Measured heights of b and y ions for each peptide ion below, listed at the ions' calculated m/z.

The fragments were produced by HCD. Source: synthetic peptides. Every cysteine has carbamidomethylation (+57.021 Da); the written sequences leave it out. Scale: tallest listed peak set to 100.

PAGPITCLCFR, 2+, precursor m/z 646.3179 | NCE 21
169.0972 28 b2
175.1190 3 y1
226.1186 29 b3
322.1874 4 y2
436.2554 23 b5
482.2180 10 y3
533.7623 29 y8++
537.3031 8 b6
562.2730 100 y9++
595.3021 8 y4
597.7916 28 y10++
697.3338 3 b7
755.3327 16 y5
810.4178 3 b8
856.3804 47 y6
969.4645 5 y7
970.4485 5 b9
1066.5172 26 y8
1117.5168 3 b10
1123.5387 60 y9
1194.5758 15 y10

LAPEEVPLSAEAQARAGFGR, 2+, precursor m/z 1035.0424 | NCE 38
175.1190 30 y1
436.2303 11 y4
507.2674 25 y5
540.2664 32 b5
610.8102 6 y12++
639.3348 6 b6
667.3522 3 y13++
715.8786 73 y14++
765.4128 49 y15++
829.9341 25 y16++
933.5013 5 y9
942.9818 100 y18++
978.5003 23 y19++
1220.6130 6 y12
1430.7499 38 y14

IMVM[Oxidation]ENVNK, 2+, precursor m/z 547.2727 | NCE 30
147.1128 11 y1
245.1318 60 b2
261.1557 22 y2
344.2002 5 b3
360.2242 6 y3
375.6762 3 y6++
425.2104 28 y7++
474.2671 12 y4
490.7306 13 y8++
491.2356 6 b4
603.3097 24 y5
620.2783 1 b5
734.3212 2 b6
750.3451 63 y6
833.3896 4 b7
849.4135 100 y7
980.4540 39 y8

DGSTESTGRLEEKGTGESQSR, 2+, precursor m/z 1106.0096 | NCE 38
173.0557 3 b2
175.1190 22 y1
260.0877 5 b3
262.1510 7 y2
390.2096 4 y3
477.2416 29 y4
490.1780 2 b5
606.2842 2 y5
663.3057 8 y6
738.8737 2 y13++
764.3533 6 y7
767.3844 7 y14++
803.3712 2 b16++
817.9083 5 y15++
821.3748 23 y8
861.4243 29 y16++
891.3802 7 b9
925.9456 4 y17++
949.4697 22 y9
976.4694 5 y18++
1019.9854 3 y19++
1048.4962 100 y20++
1078.5123 14 y10
1133.5070 7 b11
1207.5549 8 y11
1262.5496 5 b12
1320.6390 8 y12
1390.6445 2 b13

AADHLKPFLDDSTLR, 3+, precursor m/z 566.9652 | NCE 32
143.0815 13 b2
175.1190 17 y1
258.1085 5 b3
288.2030 5 y2
318.6768 1 b6++
389.2507 7 y3
395.1674 19 b4
410.2140 2 y7++
440.7374 16 b8++
476.2827 39 y4
497.2794 14 b9++
508.2514 29 b5
532.2745 25 y9++
554.7929 10 b10++
591.3097 50 y5
596.3220 15 y10++
612.3064 7 b11++
636.3464 13 b6
652.8641 7 y11++
655.8224 1 b12++
706.3366 100 y6
706.3463 100 b13++
721.3936 10 y12++
733.3992 2 b7
778.9070 9 y13++
814.4255 2 y14++
819.4207 45 y7
880.4676 8 b8
966.4891 16 y8
993.5516 2 b9
1063.5419 33 y9
1191.6368 4 y10
1304.7208 2 y11

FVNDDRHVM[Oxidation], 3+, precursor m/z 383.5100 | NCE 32
166.0532 100 y1
247.1441 9 b2
265.1216 30 y2
279.6445 6 y4++
337.1580 20 y5++
394.6714 8 y6++
402.1806 8 y3
451.6929 40 y7++
558.2817 10 y4
673.3086 18 y5
747.3420 4 b6
788.3356 21 y6
884.4009 7 b7
902.3785 22 y7

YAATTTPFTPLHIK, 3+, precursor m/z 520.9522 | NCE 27
147.1128 7 y1
199.1315 1 y3++
235.1077 63 b2
260.1969 7 y2
304.2000 27 y5++
306.1448 12 b3
354.7238 11 y6++
397.2558 12 y3
407.1925 7 b4
476.7844 94 y8++
508.2402 4 b5
510.3398 6 y4
527.3082 17 y9++
577.8320 3 y10++
607.3926 100 y5
609.2878 10 b6
628.3559 7 y11++
663.8745 19 y12++
699.3930 8 y13++
706.3406 3 b7
708.4403 48 y6
853.4091 3 b8
855.5087 22 y7
952.5615 80 y8
1053.6091 7 y9
1154.6569 3 y10